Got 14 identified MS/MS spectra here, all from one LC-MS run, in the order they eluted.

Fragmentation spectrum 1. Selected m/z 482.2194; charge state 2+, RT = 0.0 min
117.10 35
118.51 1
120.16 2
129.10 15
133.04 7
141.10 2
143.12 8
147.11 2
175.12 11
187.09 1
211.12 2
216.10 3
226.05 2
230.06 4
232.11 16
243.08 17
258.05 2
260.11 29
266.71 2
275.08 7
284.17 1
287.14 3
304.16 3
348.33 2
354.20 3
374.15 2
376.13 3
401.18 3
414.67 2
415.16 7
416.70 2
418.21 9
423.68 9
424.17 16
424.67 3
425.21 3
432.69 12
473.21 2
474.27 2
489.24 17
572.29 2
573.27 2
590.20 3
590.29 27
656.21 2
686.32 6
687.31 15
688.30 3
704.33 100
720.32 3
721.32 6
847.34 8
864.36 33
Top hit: VC[+57.0215]NTANER [confident, 99%]
Precursor error: +0.3 ppm | Neutral mass: 962.424 Da
Peak labels:
Imm-C(cam): 133.04
y1: 175.12
int(NT): 216.10
a2: 232.11
b2: 260.11
int(C[+57.0215]N): 275.08
y2-NH3: 287.14
y2: 304.16
b3: 374.15
int(C[+57.0215]NT): 376.13
y3-NH3: 401.18
y3: 418.21
y7-H2O²⁺: 423.68
y7-NH3²⁺: 424.17
y7²⁺: 432.69
parent-H2O²⁺: 473.21
y4: 489.24
y5-NH3: 573.27
y5: 590.29
y6-H2O: 686.32
y6-NH3: 687.31
y6: 704.33
y7-NH3: 847.34
y7: 864.36

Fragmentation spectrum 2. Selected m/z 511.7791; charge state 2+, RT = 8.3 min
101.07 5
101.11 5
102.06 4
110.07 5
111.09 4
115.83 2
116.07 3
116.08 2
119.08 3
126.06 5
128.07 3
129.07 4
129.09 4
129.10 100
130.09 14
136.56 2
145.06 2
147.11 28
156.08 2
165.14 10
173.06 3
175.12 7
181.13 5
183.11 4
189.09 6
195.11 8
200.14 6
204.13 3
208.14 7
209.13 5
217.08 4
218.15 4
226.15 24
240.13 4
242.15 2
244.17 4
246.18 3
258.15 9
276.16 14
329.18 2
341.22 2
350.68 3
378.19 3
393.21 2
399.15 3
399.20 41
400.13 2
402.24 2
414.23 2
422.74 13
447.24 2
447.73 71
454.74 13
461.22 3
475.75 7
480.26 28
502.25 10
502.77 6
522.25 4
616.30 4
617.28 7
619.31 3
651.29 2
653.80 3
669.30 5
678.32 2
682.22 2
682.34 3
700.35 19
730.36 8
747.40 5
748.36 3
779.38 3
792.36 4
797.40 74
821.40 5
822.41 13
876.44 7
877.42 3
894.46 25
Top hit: KPPPTPEEK [confident, 99%]
Precursor error: -0.7 ppm | Neutral mass: 1021.544 Da
Peak labels:
a1: 101.11
Imm-E: 102.06
y1-H2O: 129.10
y1-NH3: 130.09
y1: 147.11
int(PP): 195.11
b2-H2O: 208.14
b2-NH3: 209.13
b2: 226.15
y2-H2O: 258.15
y2: 276.16
y6²⁺: 350.68
int(PPPT): 393.21
y7²⁺: 399.20
y8²⁺: 447.73
y4: 502.25
int(PPTPE): 522.25
int(PPPTPE): 619.31
y6-H2O: 682.34
y6: 700.35
b7: 747.40
y7: 797.40
b8: 876.44
y8-NH3: 877.42
y8: 894.46

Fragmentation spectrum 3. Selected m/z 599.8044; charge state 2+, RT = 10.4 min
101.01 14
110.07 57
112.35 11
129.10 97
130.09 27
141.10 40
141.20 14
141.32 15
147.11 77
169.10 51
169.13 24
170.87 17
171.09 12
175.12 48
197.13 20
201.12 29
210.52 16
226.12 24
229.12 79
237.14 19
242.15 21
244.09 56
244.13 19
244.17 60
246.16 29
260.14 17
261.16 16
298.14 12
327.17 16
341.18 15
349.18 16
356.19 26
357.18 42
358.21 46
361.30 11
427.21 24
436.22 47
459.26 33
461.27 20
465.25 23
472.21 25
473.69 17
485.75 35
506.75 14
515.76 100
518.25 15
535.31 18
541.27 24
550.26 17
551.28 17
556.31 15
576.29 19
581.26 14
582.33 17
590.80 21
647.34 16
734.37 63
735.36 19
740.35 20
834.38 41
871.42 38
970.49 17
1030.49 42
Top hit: VEVHSSTPTNK [confident, 99%]
Precursor error: -3.9 ppm | Neutral mass: 1197.594 Da
Peak labels:
Imm-H: 110.07
y1-H2O: 129.10
y1-NH3: 130.09
y1: 147.11
a2: 201.12
b2: 229.12
y2-NH3: 244.13
y2: 261.16
y8-H2O²⁺: 427.21
y8²⁺: 436.22
y4: 459.26
b4: 465.25
y9²⁺: 485.75
y10-H2O²⁺: 541.27
y10²⁺: 550.26
parent-H2O²⁺: 590.80
y6: 647.34
y7: 734.37
b7: 740.35
y8: 871.42
y9: 970.49

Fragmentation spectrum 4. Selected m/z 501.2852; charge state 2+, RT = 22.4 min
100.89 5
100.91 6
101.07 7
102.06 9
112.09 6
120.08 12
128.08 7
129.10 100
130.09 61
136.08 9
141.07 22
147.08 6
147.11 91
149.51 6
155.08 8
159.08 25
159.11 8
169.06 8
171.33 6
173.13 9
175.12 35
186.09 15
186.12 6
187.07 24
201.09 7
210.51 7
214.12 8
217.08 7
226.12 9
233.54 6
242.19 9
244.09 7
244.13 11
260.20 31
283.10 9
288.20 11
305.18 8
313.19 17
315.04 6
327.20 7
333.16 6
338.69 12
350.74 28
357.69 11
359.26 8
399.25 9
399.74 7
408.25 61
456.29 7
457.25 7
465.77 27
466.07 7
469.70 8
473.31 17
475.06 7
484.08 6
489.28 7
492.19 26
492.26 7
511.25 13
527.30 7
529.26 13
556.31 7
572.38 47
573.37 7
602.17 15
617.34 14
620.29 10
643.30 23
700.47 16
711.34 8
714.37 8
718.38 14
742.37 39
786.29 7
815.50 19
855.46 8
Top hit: ADDKVNVLK [confident, 99%]
Precursor error: +0.5 ppm | Neutral mass: 1000.556 Da
Peak labels:
y1-H2O: 129.10
y1-NH3: 130.09
y1: 147.11
a2: 159.08
b2-H2O: 169.06
int(VN-CO): 186.12
b2: 187.07
int(VN): 214.12
y2-H2O: 242.19
int(DK): 244.13
y2: 260.20
int(VNV): 313.19
int(NVL): 327.20
y6²⁺: 350.74
y3: 359.26
y7-H2O²⁺: 399.25
y7-NH3²⁺: 399.74
y7²⁺: 408.25
y8-NH3²⁺: 457.25
y8²⁺: 465.77
y4: 473.31
b5-H2O: 511.25
b5: 529.26
y5: 572.38
b6: 643.30
y6: 700.47
b7: 742.37
y7: 815.50
b8: 855.46

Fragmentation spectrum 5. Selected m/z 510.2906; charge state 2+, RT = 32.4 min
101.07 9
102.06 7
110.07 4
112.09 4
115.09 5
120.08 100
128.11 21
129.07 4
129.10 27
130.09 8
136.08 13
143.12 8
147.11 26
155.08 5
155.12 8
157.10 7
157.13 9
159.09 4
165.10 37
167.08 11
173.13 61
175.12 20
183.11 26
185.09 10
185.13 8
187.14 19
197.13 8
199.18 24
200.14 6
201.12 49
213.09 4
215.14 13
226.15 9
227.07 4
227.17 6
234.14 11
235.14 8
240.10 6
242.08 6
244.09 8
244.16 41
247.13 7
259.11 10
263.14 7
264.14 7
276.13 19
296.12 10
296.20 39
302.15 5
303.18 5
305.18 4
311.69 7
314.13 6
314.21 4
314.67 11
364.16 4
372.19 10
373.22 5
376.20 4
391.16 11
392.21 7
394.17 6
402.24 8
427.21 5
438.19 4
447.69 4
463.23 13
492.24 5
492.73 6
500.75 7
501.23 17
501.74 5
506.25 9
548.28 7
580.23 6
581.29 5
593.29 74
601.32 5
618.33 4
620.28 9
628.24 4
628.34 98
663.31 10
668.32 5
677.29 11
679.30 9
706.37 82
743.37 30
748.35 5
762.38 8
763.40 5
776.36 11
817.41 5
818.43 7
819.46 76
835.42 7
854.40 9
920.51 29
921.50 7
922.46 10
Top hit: VTLISNSASK [confident, 99%]
Precursor error: +0.8 ppm | Neutral mass: 1018.567 Da
Peak labels:
y1-H2O: 129.10
y1-NH3: 130.09
y1: 147.11
a2: 173.13
b2-H2O: 183.11
b2: 201.12
y2: 234.14
b3-H2O: 296.20
y3: 305.18
b3: 314.21
y4: 392.21
y5: 506.25
y6: 593.29
y7: 706.37
y8: 819.46
y9: 920.51
Probably mixed in: FQDPEVQR [z=2] - y1 175.12, b2 276.13, y2 303.18, b3 391.16, y3 402.24, y5 628.34, y6 743.37

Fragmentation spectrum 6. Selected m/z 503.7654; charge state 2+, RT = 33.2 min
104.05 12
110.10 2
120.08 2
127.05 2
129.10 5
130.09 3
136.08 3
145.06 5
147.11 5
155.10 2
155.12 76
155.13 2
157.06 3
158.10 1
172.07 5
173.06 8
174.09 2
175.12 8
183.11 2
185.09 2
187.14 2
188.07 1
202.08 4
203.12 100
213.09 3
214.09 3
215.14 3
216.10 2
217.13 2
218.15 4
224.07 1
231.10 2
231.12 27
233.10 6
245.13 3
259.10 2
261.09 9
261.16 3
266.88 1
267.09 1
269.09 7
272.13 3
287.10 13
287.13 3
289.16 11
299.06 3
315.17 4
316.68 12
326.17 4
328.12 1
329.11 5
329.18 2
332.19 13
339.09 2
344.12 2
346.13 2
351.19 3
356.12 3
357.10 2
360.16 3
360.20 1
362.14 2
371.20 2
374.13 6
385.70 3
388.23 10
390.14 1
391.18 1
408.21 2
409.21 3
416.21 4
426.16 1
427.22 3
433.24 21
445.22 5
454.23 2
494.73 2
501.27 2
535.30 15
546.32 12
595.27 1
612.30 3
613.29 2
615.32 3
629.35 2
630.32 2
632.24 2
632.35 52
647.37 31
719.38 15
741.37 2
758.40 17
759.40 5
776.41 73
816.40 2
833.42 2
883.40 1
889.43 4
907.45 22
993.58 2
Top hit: VMETLTNAK [confident, 99%]
Precursor error: -0.2 ppm | Neutral mass: 1005.516 Da
Peak labels:
Imm-M: 104.05
y1-H2O: 129.10
y1-NH3: 130.09
y1: 147.11
int(TL-CO): 187.14
a2: 203.12
int(ET-H2O): 213.09
int(TL): 215.14
int(TN): 216.10
y2: 218.15
int(ET): 231.10
b2: 231.12
int(ME-CO): 233.10
int(ME): 261.09
y3-NH3: 315.17
int(LTN): 329.18
y3: 332.19
int(MET-H2O): 344.12
b3: 360.16
int(MET): 362.14
y4-NH3: 416.21
y4: 433.24
y8-H2O²⁺: 445.22
y8²⁺: 454.23
y5: 546.32
y6: 647.37
y7-H2O: 758.40
y7: 776.41
y8: 907.45

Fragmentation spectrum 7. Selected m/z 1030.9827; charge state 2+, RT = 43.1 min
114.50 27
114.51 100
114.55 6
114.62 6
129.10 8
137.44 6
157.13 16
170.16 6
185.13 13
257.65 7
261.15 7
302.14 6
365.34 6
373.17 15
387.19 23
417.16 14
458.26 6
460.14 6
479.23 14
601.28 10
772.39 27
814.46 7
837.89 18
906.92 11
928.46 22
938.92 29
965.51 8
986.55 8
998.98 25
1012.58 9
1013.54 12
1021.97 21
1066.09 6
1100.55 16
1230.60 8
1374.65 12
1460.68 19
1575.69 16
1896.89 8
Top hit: AISDVDSGSEATGVGHVM[+15.9949]ANK [probable, 90%]
Precursor error: +1.4 ppm | Neutral mass: 2059.951 Da
Peak labels:
y1-H2O: 129.10
a2: 157.13
b2: 185.13
y2: 261.15
b4: 387.19
int(SDVD): 417.16
y4: 479.23
b6: 601.28
y7: 772.39
y17²⁺: 837.89
y19-CH4SO²⁺: 906.92
y9: 928.46
y19²⁺: 938.92
y10-CH4SO: 965.51
parent-CH4SO²⁺: 998.98
parent-H2O²⁺: 1021.97
y11: 1100.55
y15: 1460.68
y16: 1575.69

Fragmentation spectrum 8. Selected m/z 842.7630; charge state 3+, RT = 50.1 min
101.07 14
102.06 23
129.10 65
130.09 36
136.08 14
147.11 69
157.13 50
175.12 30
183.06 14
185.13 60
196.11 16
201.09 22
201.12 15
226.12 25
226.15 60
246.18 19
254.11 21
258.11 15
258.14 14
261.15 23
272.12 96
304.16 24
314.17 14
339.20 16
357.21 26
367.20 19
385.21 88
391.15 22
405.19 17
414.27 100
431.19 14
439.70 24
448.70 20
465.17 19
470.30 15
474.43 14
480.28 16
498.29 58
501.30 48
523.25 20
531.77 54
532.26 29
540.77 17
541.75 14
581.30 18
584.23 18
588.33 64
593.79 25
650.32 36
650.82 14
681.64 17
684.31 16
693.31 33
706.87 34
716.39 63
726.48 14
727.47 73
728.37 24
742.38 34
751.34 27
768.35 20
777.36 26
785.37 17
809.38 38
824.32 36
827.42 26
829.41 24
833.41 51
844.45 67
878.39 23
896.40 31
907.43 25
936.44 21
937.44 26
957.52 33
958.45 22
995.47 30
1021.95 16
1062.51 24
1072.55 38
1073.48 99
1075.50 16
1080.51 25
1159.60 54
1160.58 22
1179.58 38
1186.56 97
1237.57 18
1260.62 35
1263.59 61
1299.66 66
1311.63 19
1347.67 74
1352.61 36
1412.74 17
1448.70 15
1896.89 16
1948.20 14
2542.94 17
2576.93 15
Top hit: LAPKPDNQESVSTSDIQQSSPAVK [confident, 99%]
Precursor error: +2.5 ppm | Neutral mass: 2525.267 Da
Peak labels:
Imm-Q: 101.07
Imm-E: 102.06
y1-H2O: 129.10
y1-NH3: 130.09
y1: 147.11
a2: 157.13
b2: 185.13
y2: 246.18
int(STSD): 391.15
y4: 414.27
int(QQSS): 431.19
y5: 501.30
b10-H2O²⁺: 531.77
b10-NH3²⁺: 532.26
b10²⁺: 540.77
b11-H2O²⁺: 581.30
int(PDNQE): 584.23
y6: 588.33
y7: 716.39
b15²⁺: 785.37
y8-NH3: 827.42
b16-NH3²⁺: 833.41
y8: 844.45
y9: 957.52
b10-H2O: 1062.51
y10: 1072.55
b10: 1080.51
y11: 1159.60
b11: 1179.58
y12: 1260.62
y13: 1347.67
Probably mixed in: EAALLIDETHSTAANK [z=2] - b2 201.09, y2 261.15, b3 272.12, b4 385.21, b5 498.29, y7 728.37, y8 829.41, y10 1073.48, y11 1186.56, y12 1299.66, y13 1412.74

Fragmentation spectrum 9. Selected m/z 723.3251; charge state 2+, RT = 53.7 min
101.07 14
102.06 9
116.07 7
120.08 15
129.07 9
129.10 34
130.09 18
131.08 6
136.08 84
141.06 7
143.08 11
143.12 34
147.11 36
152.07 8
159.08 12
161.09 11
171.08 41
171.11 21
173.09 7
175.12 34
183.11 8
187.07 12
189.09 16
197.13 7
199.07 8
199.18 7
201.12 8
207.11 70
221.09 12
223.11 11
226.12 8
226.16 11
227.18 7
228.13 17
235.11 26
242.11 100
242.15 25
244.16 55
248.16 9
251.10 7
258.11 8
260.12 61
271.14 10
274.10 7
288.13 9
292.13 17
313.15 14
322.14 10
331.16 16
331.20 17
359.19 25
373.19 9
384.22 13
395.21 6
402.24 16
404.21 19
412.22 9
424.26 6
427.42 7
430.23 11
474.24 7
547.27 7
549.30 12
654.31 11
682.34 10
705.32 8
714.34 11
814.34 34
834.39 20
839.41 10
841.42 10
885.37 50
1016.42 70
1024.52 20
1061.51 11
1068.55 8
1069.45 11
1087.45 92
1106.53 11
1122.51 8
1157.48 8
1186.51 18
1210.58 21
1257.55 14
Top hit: STAVAMAC[+57.0215]SYAADK [confident, 99%]
Precursor error: +2.1 ppm | Neutral mass: 1444.636 Da
Peak labels:
y1-H2O: 129.10
y1-NH3: 130.09
Imm-Y: 136.08
int(AA): 143.08
int(AV-CO): 143.12
y1: 147.11
int(AD-CO): 159.08
a2: 161.09
b2-H2O: 171.08
int(AV): 171.11
int(TA): 173.09
int(AD): 187.07
b2: 189.09
int(YA-CO): 207.11
int(SY-CO): 223.11
int(YA): 235.11
b3-H2O: 242.11
int(AVA): 242.15
int(SY): 251.10
int(AAD): 258.11
b3: 260.12
int(SYA): 322.14
a4: 331.20
b4: 359.19
a5: 402.24
y4: 404.21
b5-H2O: 412.22
b5: 430.23
y6: 654.31
y7: 814.34
y8: 885.37
y9: 1016.42
y10-H2O: 1069.45
y10: 1087.45
y11: 1186.51
y12: 1257.55

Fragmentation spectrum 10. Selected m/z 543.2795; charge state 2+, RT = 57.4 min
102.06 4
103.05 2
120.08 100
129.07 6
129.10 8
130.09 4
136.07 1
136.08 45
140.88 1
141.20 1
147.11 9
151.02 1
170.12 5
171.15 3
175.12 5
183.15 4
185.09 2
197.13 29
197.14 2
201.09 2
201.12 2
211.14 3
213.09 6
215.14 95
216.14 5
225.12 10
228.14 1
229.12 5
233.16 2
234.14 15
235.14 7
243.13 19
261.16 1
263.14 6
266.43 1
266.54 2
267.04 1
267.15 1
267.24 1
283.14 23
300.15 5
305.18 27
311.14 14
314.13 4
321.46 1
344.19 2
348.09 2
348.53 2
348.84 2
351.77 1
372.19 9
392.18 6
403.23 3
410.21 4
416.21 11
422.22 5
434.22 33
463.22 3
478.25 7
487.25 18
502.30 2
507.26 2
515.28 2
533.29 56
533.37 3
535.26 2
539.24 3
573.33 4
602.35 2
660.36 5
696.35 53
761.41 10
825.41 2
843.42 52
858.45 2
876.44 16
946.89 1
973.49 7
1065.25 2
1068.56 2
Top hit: EIFYVEASK [confident, 99%]
Precursor error: +0.3 ppm | Neutral mass: 1084.544 Da
Peak labels:
a1: 102.06
Imm-F: 120.08
y1-H2O: 129.10
y1-NH3: 130.09
Imm-Y: 136.08
y1: 147.11
int(EA): 201.09
int(VE-CO): 201.12
a2: 215.14
y2-H2O: 216.14
b2-H2O: 225.12
int(VE): 229.12
int(IF-CO): 233.16
y2: 234.14
int(YV-CO): 235.14
b2: 243.13
int(IF): 261.16
int(YV): 263.14
y5²⁺: 267.15
int(FY-CO): 283.14
int(VEA): 300.15
y3: 305.18
int(FY): 311.14
b3-H2O: 372.19
int(YVE): 392.18
int(FYV): 410.21
y4-H2O: 416.21
y7²⁺: 422.22
y4: 434.22
int(YVEA): 463.22
y5-H2O: 515.28
y5: 533.29
b4-H2O: 535.26
y6: 696.35
y7-H2O: 825.41
y7: 843.42
Probably mixed in: LPDTSAVLDR [z=2] - y1 175.12, b2 211.14, y3 403.23, y4 502.30, y5 573.33, y6 660.36, y7 761.41, y8 876.44, y9 973.49

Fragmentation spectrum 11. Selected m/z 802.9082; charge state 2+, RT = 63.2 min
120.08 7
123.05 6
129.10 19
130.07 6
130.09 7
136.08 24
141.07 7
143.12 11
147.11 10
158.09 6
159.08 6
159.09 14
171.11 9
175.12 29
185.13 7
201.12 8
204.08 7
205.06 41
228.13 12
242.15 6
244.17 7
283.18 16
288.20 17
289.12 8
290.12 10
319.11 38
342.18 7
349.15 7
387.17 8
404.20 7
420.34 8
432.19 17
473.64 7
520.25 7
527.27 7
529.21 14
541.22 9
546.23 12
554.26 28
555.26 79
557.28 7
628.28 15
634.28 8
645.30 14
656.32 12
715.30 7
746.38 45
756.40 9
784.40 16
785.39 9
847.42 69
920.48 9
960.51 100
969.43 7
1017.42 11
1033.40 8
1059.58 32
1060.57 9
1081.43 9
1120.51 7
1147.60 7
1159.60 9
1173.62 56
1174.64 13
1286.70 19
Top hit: M[+15.9949]GNINVLTGSQGEIR [confident, 99%]
Precursor error: +1.9 ppm | Neutral mass: 1603.802 Da
Peak labels:
b2-CH4SO: 141.07
y1-NH3: 158.09
int(TG): 159.08
y1: 175.12
b2: 205.06
int(NI): 228.13
y2: 288.20
b3: 319.11
int(NIN): 342.18
a4: 404.20
b4: 432.19
b5-NH3: 529.21
b5: 546.23
b6-NH3: 628.28
b6: 645.30
y7: 746.38
y8: 847.42
y9: 960.51
y10: 1059.58
y11: 1173.62
y12: 1286.70

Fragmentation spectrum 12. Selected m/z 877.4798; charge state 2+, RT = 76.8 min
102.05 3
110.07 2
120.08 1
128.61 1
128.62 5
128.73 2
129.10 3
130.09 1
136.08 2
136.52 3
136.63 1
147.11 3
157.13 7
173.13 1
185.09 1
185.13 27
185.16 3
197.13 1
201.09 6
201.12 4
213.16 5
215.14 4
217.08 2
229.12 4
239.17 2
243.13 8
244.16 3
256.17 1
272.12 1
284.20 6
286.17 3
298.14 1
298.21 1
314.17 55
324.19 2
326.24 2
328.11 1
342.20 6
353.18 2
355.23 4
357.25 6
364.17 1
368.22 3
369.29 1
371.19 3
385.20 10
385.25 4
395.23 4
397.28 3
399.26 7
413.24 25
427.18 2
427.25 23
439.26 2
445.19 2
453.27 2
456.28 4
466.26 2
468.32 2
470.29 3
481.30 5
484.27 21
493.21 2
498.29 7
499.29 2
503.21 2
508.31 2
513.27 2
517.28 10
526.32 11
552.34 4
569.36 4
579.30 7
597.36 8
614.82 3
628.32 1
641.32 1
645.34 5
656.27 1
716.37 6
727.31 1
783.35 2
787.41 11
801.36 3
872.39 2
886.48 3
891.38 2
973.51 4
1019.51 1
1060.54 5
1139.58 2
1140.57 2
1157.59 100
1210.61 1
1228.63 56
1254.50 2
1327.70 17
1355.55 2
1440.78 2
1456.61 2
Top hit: IAELVAPSSVAAQC[+57.0215]PLK [confident, 99%]
Precursor error: +0.4 ppm | Neutral mass: 1752.945 Da
Peak labels:
Imm-E: 102.05
y1-H2O: 129.10
y1-NH3: 130.09
y1: 147.11
a2: 157.13
int(PS): 185.09
b2: 185.13
int(LV-CO): 185.16
int(AE): 201.09
int(LV): 213.16
int(EL-CO): 215.14
int(EL): 243.13
int(PSS): 272.12
int(LVA): 284.20
a3: 286.17
b3: 314.17
int(ELV-H2O): 324.19
int(ELV): 342.20
y3: 357.25
int(PSSV): 371.19
int(AELV): 413.24
b4: 427.25
b5-H2O: 508.31
int(PSSVAA): 513.27
y4: 517.28
b5: 526.32
a6: 569.36
y11²⁺: 579.30
b6: 597.36
y12²⁺: 614.82
y5-NH3: 628.32
y5: 645.34
y6: 716.37
y7: 787.41
y8: 886.48
y9: 973.51
y10: 1060.54
y11-H2O: 1139.58
y11-NH3: 1140.57
y11: 1157.59
y12-H2O: 1210.61
y12: 1228.63
y13: 1327.70
y14: 1440.78
Probably mixed in: IALTTAEYYAYEC[+57.0215]GK [z=2] - b3 298.21, y3 364.17, b4 399.26, y4 493.21, y5 656.27, y6 727.31

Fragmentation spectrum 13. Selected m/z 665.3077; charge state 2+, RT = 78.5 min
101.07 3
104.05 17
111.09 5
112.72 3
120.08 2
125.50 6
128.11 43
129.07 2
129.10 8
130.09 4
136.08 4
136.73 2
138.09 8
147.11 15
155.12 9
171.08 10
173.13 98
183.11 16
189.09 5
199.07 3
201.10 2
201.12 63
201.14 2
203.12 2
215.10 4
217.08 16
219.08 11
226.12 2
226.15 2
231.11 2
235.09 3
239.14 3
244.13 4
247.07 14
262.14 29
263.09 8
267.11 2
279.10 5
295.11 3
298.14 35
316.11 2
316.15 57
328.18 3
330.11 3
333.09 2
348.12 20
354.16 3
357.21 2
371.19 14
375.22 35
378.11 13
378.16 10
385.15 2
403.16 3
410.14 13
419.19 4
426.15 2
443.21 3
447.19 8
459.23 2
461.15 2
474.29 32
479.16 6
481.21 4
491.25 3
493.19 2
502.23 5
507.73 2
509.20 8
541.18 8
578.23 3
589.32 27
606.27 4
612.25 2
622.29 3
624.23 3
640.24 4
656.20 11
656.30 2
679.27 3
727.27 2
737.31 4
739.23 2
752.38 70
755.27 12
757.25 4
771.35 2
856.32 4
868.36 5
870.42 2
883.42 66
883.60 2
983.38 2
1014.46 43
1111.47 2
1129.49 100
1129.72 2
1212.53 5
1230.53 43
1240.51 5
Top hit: VTDMMYDVLDK [confident, 99%]
Precursor error: +1.2 ppm | Neutral mass: 1328.601 Da
Peak labels:
Imm-M: 104.05
y1-H2O: 129.10
y1-NH3: 130.09
Imm-Y: 136.08
y1: 147.11
a2: 173.13
b2-H2O: 183.11
int(TD-CO): 189.09
int(TD-H2O): 199.07
b2: 201.12
int(DV): 215.10
int(TD): 217.08
int(DM-CO): 219.08
int(MM-CO): 235.09
y2-H2O: 244.13
int(DM): 247.07
y2: 262.14
int(MM): 263.09
int(MY-CO): 267.11
int(YD): 279.10
int(MY): 295.11
b3-H2O: 298.14
b3: 316.15
int(DVL): 328.18
int(TDM-H2O): 330.11
int(TDM): 348.12
y3-H2O: 357.21
y3: 375.22
int(DMM): 378.11
int(YDV): 378.16
int(MYD): 410.14
a4: 419.19
int(MMY): 426.15
int(DVLD): 443.21
b4: 447.19
y4: 474.29
int(TDMM): 479.16
int(YDVL): 491.25
y8²⁺: 507.73
int(MYDV): 509.20
int(DMMY): 541.18
b5: 578.23
y5: 589.32
parent-H2O²⁺: 656.30
y6: 752.38
b7: 856.32
y7: 883.42
y8: 1014.46
y9: 1129.49
y10-H2O: 1212.53
y10: 1230.53

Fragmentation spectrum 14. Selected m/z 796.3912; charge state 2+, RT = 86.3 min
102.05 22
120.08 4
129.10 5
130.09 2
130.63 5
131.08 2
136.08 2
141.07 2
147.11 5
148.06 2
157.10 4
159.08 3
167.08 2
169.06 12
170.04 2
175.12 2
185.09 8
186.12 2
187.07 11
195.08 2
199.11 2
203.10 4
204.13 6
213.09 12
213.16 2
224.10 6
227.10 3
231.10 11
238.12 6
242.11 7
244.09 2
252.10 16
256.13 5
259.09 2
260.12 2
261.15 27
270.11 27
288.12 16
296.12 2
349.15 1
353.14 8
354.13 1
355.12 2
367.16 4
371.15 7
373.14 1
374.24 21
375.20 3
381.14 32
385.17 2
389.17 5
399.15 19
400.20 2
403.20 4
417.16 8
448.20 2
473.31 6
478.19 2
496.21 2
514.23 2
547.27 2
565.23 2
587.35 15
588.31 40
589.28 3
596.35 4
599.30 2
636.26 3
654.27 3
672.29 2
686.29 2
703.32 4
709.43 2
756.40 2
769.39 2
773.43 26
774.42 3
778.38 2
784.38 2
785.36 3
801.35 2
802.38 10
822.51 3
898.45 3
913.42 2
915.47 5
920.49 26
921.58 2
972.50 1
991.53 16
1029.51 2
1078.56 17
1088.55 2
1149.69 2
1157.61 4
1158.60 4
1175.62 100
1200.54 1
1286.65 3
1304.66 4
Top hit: EGTEPSAFWNVLGGK [confident, 99%]
Precursor error: +0.0 ppm | Neutral mass: 1590.768 Da
Peak labels:
a1: 102.05
Imm-F: 120.08
y1-H2O: 129.10
y1-NH3: 130.09
y1: 147.11
int(PS-CO): 157.10
a2: 159.08
int(PS-H2O): 167.08
b2-H2O: 169.06
int(PS): 185.09
y2-H2O: 186.12
b2: 187.07
int(EP-CO): 199.11
int(TE-CO): 203.10
y2: 204.13
int(TE-H2O): 213.09
int(VL): 213.16
int(EP): 227.10
int(TE): 231.10
int(PSA-H2O): 238.12
int(PSA): 256.13
a3: 260.12
y3: 261.15
b3-H2O: 270.11
b3: 288.12
y4: 374.24
a4: 389.17
b4-H2O: 399.15
int(WNV): 400.20
int(PSAF): 403.20
b4: 417.16
int(FWN): 448.20
y5: 473.31
b5-H2O: 496.21
y6: 587.35
y11²⁺: 588.31
int(PSAFW): 589.28
b7-H2O: 654.27
int(PSAFWN): 703.32
y7-NH3: 756.40
y7: 773.43
y8: 920.49
y9: 991.53
y10: 1078.56
y11-H2O: 1157.61
y11-NH3: 1158.60
y11: 1175.62
y12-H2O: 1286.65
y12: 1304.66

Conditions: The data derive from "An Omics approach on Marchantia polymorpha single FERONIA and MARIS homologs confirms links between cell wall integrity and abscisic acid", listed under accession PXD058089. The sample comes from Marchantia polymorpha. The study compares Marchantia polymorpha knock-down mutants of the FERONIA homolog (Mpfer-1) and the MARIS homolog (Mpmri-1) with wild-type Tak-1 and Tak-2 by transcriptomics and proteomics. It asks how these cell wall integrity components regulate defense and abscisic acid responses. Sample conditions: run type: fraction series; material: thallus with rhizoids; pooled conditions: Tak-1, Tak-2, Mpfer-1, Mpmri-1; extract: strong cation exchange fractionation; fraction: SCX fraction 5. Protein cleavage by trypsin. The instrument was Q Exactive Plus, and the fragmentation method was HCD.